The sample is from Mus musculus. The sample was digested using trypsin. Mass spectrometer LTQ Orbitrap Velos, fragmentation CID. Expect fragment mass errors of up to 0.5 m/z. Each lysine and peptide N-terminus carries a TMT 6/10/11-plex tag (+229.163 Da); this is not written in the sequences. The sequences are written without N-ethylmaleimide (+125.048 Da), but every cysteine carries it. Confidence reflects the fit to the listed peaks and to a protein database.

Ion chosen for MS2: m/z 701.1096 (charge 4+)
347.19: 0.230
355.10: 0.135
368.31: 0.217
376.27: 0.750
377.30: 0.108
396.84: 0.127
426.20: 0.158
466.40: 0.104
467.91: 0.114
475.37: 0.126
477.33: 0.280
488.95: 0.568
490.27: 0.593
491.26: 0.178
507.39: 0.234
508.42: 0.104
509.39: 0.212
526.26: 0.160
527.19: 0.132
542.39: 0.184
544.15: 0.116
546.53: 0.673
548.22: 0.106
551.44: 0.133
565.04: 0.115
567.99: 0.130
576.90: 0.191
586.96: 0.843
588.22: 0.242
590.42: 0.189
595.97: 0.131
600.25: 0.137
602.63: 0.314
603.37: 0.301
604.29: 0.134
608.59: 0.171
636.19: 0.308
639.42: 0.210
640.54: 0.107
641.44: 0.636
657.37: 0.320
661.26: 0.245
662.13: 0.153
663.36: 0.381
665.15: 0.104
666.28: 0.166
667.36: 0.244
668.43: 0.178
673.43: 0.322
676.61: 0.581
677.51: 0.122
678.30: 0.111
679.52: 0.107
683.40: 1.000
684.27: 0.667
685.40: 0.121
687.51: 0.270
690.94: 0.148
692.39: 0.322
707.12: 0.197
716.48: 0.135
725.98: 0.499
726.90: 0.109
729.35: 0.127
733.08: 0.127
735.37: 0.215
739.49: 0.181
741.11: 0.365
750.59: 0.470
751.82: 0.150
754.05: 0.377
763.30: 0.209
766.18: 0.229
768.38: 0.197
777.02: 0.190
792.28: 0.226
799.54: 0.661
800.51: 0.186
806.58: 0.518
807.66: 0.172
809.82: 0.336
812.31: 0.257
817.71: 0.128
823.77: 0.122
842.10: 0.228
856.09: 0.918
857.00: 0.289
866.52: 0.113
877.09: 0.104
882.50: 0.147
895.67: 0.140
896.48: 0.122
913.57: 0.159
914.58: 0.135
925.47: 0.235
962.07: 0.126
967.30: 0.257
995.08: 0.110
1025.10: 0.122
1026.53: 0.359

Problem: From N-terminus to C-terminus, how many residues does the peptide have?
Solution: A total of 21 residues.

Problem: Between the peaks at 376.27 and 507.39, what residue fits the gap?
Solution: Gap: 131.12 | Match: methionine (M) | Residue mass: 131.04

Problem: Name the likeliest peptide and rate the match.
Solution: VNPVEYSTAMEFLDPSGPMMK (almost certain)

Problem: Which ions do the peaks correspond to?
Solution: y1 = 376.27, y2 = 507.39, y4 = 735.37, y7++ = 488.95, y10++ = 676.61, y11++ = 741.11, y12++ = 806.58, y13++ = 842.10, b4 = 639.42, b5 = 768.38, b11++ = 725.98, b12++ = 799.54, b13++ = 856.09, b15++ = 962.07, b14++ or b6-H2O = 913.57, y1 isotope = 377.30, y2 isotope = 508.42, b4 isotope = 640.54

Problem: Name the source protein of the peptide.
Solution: Sphingomyelin phosphodiesterase 4 (Smpd4, Q6ZPR5), residues 75 to 95.